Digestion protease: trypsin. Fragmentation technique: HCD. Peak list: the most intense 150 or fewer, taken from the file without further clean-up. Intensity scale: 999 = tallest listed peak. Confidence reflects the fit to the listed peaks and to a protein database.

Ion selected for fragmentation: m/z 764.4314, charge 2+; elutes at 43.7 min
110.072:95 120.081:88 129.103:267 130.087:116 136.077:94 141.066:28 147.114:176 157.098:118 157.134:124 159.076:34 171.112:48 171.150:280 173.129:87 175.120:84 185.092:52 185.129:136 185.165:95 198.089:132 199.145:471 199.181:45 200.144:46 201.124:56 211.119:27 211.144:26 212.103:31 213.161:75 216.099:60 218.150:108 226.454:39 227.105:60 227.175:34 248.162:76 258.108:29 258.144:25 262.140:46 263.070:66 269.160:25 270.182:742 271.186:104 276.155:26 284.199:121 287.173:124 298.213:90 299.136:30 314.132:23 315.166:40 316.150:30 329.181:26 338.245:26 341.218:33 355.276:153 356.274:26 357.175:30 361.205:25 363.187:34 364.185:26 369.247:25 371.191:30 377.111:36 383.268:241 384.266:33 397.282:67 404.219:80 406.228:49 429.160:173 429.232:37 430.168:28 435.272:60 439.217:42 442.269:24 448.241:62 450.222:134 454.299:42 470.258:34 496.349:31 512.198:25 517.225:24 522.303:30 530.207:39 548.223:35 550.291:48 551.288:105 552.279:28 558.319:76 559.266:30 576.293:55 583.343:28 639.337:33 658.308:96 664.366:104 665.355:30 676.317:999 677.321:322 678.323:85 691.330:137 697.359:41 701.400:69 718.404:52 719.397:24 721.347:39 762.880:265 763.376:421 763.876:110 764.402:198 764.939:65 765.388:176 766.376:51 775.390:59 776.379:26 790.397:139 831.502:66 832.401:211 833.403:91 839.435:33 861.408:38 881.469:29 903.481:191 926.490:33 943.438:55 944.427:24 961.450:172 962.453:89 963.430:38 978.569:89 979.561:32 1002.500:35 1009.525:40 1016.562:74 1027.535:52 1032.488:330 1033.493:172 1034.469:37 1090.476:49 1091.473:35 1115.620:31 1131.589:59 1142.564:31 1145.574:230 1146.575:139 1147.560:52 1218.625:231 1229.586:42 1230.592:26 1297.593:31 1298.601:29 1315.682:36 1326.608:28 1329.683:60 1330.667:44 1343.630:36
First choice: LVAEHFLAQISTAK
Confidence: 90%
Chemical formula: C70H114N18O20
Error: +1.7 ppm
Neutral mass: 1526.848 Da
Residues the ladder does not order: L1-V2, A8-I10, S11-T12
Fragment ions: immonium H = 110.072; immonium F = 120.081; y1-H2O = 129.103; y1-NH3 = 130.087; y1 = 147.114; a2 = 185.165; y2-NH3 = 201.124; b2 = 213.161; y2 = 218.150; b3 = 284.199; y4 = 406.228; a5 = 522.303; b5 = 550.291; y10²⁺ = 558.319; b6 = 697.359; y7 = 718.404; y8 = 831.502; y9 = 978.569; y10 = 1115.620; y12 = 1315.682